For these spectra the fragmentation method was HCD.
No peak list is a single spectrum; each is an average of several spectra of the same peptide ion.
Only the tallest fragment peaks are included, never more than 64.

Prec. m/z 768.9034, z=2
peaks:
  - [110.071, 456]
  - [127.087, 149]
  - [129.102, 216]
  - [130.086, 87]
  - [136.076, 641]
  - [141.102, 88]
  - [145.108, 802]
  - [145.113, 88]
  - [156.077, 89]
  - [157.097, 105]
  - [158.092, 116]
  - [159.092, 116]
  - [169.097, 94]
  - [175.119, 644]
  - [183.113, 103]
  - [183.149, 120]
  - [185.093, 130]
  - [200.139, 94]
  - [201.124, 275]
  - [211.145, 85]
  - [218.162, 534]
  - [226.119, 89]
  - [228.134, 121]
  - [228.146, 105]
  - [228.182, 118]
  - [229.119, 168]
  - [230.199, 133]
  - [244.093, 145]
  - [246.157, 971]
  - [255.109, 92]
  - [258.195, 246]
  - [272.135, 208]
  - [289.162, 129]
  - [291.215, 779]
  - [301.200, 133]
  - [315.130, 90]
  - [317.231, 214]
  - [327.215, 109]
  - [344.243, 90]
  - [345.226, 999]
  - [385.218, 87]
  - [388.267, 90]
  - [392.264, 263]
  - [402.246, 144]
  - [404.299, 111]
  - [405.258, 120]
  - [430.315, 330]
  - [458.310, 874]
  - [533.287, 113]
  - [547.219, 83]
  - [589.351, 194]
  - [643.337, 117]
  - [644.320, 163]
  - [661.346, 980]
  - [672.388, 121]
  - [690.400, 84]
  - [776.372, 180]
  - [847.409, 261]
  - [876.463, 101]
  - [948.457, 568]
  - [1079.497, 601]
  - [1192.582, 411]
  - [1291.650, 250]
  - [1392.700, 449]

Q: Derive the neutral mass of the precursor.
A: By the relation M = (m/z − 1.00728) × 2, M is 1535.792 Da.

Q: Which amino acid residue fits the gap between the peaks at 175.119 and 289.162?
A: Gap: 114.043 | Match: asparagine (N) | Residue mass: 114.043

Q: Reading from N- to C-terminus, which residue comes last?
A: R = arginine.

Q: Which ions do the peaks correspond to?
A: 145.108 [tag ion], 158.092 [y1-NH3], 175.119 [y1], 200.139 [int. LN-CO], 218.162 [a1], 228.134 [int. LN], 244.093 [int. DQ], 246.157 [b1], 272.135 [y2-NH3], 289.162 [y2], 315.130 [int. ADQ], 317.231 [a2], 327.215 [b2-H2O], 345.226 [b2], 385.218 [y3-NH3], 402.246 [y3], 430.315 [a3], 458.310 [b3], 533.287 [y4], 589.351 [b4], 644.320 [y5-NH3], 661.346 [y5], 672.388 [b5-H2O], 690.400 [b5], 776.372 [y6], 847.409 [y7], 876.463 [b7], 948.457 [y8], 1079.497 [y9], 1192.582 [y10], 1291.650 [y11]

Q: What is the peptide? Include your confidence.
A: [iTRAQ4plex]-TVLMTADQMLNR
Match confidence: 0.99

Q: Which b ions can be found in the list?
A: b1, b2, b3, b4, b5 and b7.

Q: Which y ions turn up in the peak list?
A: y1, y2, y3, y4, y5, y6, y7, y8, y9, y10 and y11.

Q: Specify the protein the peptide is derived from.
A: Casein kinase I (CK1, Q8IHZ9), residues 104 to 115.